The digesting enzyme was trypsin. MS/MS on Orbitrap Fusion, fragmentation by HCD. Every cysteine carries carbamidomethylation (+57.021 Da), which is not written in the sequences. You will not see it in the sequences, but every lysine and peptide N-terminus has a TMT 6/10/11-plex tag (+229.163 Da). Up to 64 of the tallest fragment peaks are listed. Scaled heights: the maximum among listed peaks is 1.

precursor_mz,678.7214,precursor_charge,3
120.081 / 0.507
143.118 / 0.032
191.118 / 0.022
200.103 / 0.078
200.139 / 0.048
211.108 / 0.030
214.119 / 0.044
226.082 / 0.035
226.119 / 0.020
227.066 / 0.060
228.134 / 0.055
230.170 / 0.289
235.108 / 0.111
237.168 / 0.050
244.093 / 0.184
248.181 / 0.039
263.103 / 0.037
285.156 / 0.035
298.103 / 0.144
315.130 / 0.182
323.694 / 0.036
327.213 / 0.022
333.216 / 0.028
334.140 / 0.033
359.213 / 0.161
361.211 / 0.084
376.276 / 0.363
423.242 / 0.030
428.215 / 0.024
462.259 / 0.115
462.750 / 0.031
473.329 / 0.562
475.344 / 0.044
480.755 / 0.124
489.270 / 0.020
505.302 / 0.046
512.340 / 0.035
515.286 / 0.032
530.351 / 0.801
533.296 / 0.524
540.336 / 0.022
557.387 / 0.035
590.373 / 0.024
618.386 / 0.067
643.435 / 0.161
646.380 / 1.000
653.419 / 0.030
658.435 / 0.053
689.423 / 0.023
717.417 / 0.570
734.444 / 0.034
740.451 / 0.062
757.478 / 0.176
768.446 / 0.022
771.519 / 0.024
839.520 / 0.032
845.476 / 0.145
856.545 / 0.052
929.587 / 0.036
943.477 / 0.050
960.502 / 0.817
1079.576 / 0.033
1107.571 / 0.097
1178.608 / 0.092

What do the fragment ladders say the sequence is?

Precursor record: m/z 678.7214 | charge 3+ | neutral mass 2033.142 Da.

y ladder (C-terminus first), start = water + proton (19.018):
y1 376.276: +357.258 = K(+229.16)
y2 473.329: +97.053 = P
y3 530.351: +57.022 = G
y4 643.435: +113.084 = L/I
y5 757.478: +114.043 = N
y6 856.545: +99.067 = V
Step from the final y ion to the whole peptide (MH+): 1177.60 = residues not identified by this step

b ions: N-terminus first, starting mass one proton (1.007):
b1 361.211: +360.204 = M with the terminal +229.16
b2 462.259: +101.048 = T
b3 533.296: +71.037 = A
b4 646.380: +113.084 = L/I
b5 717.417: +71.037 = A
b6 845.476: +128.059 = Q
b7 960.502: +115.026 = D
b8 1107.571: +147.069 = F
b9 1178.608: +71.037 = A

The peptide MTALAQDFAVNLGPK is the match, with a theoretical mass of 2033.139 Da. The mass differences alone cannot distinguish L from I.

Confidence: 99%
Ions assigned:
- y1, 376.276
- y2, 473.329
- y2 2+, 237.168
- y3, 530.351
- y4, 643.435
- y5, 757.478
- y6, 856.545
- b1, 361.211
- b2, 462.259
- b3, 533.296
- b4, 646.380
- b5, 717.417
- b6, 845.476
- b7, 960.502
- b8, 1107.571
- b9, 1178.608
- y3-H2O, 512.340
- y5-NH3, 740.451
- y6-NH3, 839.520
- b3-H2O, 515.286
- b7-NH3, 943.477
- a1, 333.216
- a3, 505.302
- a4, 618.386
- a5, 689.423
- a8, 1079.576
- int(AQ), 200.103
- int(NL-CO), 200.139
- int(VN), 214.119
- int(NL), 228.134
- int(DF-CO), 235.108
- int(QD), 244.093
- int(DF), 263.103
- int(AVN), 285.156
- int(AQD), 315.130
- int(DFA), 334.140
- int(LAQD), 428.215
- imm. F, 120.081
- tag ion, 230.170